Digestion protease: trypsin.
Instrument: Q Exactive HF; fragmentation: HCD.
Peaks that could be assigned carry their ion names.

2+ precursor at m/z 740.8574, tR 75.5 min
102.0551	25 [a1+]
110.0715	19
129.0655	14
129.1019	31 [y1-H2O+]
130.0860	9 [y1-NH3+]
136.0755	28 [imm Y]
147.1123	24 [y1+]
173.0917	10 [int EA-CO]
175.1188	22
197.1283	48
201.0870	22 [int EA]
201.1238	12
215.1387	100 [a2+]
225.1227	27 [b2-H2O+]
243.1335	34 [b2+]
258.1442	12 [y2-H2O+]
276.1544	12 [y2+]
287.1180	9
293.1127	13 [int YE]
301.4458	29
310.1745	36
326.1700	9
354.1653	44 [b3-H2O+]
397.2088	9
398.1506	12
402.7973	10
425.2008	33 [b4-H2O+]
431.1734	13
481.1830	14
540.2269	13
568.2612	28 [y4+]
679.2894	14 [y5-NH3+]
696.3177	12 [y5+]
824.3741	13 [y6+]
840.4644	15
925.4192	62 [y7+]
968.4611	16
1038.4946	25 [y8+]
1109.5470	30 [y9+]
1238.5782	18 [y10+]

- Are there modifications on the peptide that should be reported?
  The answer is no.

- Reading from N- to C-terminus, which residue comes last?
  K = lysine.

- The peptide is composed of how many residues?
  12 residues in total.

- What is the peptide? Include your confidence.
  {"EIEALTQQYEEK": "90%"}